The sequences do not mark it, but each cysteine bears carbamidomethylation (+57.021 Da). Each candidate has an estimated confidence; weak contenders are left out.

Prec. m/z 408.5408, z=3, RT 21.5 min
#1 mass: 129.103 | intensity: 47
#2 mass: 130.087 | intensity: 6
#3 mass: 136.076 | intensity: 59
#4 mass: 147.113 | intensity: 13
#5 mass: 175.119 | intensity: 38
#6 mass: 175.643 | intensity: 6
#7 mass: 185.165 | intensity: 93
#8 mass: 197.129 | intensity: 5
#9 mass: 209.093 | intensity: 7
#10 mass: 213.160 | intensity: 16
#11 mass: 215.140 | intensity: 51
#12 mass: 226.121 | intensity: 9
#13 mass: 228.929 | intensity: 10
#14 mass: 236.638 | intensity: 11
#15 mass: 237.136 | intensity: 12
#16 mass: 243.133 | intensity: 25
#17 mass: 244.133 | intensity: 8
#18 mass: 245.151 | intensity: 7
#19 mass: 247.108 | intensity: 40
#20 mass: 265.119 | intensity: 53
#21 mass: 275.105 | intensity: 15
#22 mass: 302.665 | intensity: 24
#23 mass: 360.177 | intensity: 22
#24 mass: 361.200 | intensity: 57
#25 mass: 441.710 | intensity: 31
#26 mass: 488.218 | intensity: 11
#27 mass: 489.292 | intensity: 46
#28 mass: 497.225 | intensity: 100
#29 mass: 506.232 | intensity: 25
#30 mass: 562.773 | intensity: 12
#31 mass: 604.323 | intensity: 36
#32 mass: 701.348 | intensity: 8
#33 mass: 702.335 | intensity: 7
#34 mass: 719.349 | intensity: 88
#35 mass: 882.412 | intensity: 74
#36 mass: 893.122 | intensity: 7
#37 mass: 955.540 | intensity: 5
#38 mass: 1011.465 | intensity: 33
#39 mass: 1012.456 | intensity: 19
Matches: {"VIEYDDKWR": "99%"}
Mods: none | Chemical formula: C56H82N14O17 | Calculated monoisotopic mass: 1222.5982 Da | Intensity explained: 75% | Backbone bonds with an ion: 8 of 8 | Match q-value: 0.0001 | Measured neutral mass: 1222.601 Da
Peak assignments: {"immonium Y": 136.076, "y(1)": 175.119, "a(2)": 185.165, "b(2)": 213.160, "int(IE-CO)": 215.140, "y(3)-NH3++": 236.638, "int(IE)": 243.133, "y(3)++": 245.151, "y(4)++": 302.665, "y(5)++": 360.177, "y(2)": 361.200, "y(6)++": 441.710, "y(3)": 489.292, "y(7)-H2O++": 497.225, "y(7)++": 506.232, "y(8)++": 562.773, "y(4)": 604.323, "y(5)": 719.349, "y(6)": 882.412, "y(7)": 1011.465}

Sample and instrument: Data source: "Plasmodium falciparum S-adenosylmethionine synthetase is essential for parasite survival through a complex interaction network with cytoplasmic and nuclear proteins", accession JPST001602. Sample conditions: organism: Plasmodium falciparum; strain: NF54; extract: streptavidin pull-down of biotinylated proteins; method: nanoLC-MS/MS Orbitrap Exploris 480 DDA positive mode. Protease for the digest: trypsin. Fragmentation method: HCD.